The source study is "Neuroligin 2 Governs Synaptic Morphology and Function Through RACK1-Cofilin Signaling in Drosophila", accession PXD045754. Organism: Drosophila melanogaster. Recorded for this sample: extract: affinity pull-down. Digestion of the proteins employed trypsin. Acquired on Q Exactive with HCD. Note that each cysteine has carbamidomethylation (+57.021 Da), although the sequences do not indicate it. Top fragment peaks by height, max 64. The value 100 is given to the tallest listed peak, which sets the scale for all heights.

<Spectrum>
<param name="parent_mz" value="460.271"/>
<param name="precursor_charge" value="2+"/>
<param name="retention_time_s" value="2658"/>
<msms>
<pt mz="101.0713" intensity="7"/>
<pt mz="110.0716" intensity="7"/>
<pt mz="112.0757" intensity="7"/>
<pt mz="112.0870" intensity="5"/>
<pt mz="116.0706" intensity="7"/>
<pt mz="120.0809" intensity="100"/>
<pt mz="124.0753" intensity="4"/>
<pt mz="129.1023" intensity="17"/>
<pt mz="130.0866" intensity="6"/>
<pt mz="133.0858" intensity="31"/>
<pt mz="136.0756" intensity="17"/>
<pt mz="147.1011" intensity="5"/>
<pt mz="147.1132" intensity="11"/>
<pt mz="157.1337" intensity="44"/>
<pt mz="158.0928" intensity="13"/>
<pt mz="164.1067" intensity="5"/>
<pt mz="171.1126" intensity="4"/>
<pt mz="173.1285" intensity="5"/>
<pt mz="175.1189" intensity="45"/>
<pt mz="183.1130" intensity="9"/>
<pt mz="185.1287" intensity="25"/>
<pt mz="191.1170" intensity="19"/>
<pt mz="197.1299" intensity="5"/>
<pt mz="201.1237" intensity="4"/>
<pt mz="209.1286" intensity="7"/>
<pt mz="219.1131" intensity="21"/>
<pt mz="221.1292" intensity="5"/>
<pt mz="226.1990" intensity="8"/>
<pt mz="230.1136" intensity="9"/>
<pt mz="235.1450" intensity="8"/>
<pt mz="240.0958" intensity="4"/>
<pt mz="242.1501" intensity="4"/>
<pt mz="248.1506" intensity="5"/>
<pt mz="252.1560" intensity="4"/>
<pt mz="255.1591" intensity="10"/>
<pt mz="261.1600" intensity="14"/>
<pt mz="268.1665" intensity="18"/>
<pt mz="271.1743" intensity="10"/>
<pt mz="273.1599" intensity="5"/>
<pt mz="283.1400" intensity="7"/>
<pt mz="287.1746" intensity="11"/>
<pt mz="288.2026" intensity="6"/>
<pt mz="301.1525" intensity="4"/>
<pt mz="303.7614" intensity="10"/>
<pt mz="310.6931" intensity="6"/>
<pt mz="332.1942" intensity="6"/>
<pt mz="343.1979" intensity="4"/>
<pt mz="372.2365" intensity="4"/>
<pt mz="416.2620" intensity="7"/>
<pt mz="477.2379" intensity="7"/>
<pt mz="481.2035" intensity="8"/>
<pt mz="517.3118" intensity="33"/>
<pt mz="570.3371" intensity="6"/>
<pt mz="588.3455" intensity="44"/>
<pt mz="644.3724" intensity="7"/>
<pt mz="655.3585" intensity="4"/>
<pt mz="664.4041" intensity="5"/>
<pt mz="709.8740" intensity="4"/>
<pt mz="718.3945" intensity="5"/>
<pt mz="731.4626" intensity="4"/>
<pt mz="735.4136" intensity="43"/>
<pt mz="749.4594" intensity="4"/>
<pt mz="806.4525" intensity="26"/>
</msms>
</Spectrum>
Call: LAFATQLR (firm, 99%)
Elemental formula: C42H70N12O11 | Matched intensity: 61% | Backbone bonds with an ion: 7 of 7 | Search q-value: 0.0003 | Protein match: Stretchin-Mlck, isoform R (Strn-Mlck, A1ZA73) | Protein's organism: Drosophila melanogaster | Measured neutral mass: 918.527 Da | Stretches of unproven order: none
Explained peaks:
  120.0809 immonium F
  175.1189 y(1)
  157.1337 a(2)
  588.3455 y(5)
  735.4136 y(6)
  517.3118 y(4)
  806.4525 y(7)
  185.1287 b(2)
  219.1131 internal AF
  191.1170 internal AF-CO
  158.0928 y(1)-NH3
  271.1743 y(2)-NH3
  230.1136 internal TQ
  101.0713 immonium Q
  416.2620 y(3)
  283.1400 internal ATQ-H2O
  570.3371 y(5)-H2O
  288.2026 y(2)
  332.1942 b(3)
  112.0870 immonium R-NH3
  718.3945 y(6)-NH3
  242.1501 internal QL
  343.1979 internal TQL
  301.1525 internal ATQ